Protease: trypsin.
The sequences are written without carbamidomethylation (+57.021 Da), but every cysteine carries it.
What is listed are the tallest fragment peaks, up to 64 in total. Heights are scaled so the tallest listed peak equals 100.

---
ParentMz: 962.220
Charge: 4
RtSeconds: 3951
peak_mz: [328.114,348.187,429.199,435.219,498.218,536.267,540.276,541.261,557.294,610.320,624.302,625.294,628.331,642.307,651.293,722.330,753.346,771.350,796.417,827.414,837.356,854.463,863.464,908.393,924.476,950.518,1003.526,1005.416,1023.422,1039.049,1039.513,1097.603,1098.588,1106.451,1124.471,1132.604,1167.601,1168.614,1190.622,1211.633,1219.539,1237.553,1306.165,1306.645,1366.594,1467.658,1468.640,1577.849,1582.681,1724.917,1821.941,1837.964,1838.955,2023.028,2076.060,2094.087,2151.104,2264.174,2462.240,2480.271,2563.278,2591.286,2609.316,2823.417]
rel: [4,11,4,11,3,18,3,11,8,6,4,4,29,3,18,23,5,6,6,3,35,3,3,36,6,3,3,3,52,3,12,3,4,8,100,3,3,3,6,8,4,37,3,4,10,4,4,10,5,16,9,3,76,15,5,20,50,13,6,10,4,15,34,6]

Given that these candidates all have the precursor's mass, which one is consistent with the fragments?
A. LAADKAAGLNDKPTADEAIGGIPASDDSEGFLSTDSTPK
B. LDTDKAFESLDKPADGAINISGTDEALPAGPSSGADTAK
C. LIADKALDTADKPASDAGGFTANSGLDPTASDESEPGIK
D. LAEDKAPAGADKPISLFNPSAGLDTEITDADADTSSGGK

Option D, LAEDKAPAGADKPISLFNPSAGLDTEITDADADTSSGGK. b and y ions that find a matching peak: 1 for A, 1 for B, 0 for C and 32 for D.

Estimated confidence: near certain
Peak assignments: y4 (348.19), b4 (429.20), y5 (435.22), y6 (536.27), int(PAGADK) (540.28), int(PSAGLD) (541.26), b5 (557.29), b6-H2O (610.32), b6 (628.33), y7 (651.29), y8 (722.33), b8 (796.42), b25(3+) (827.41), y9 (837.36), b17-NH3(2+) (854.46), y10 (908.39), b10 (924.48), b20-NH3(2+) (1003.53), y11-H2O (1005.42), y11 (1023.42), b11 (1039.51), y12-H2O (1106.45), y12 (1124.47), b23(2+) (1132.60), b12 (1167.60), b12 M+1 (1168.61), y13-H2O (1219.54), y13 (1237.55), y14 (1366.59), y15 (1467.66), b16 (1577.85), y16 (1582.68), b17 (1724.92), b18-NH3 (1821.94), b18 (1838.96), b20 (2023.03), b21-H2O (2076.06), b21 (2094.09), b22 (2151.10), b23 (2264.17), b25-H2O (2462.24), b25 (2480.27), b26-H2O (2591.29), b26 (2609.32), b28 (2823.42)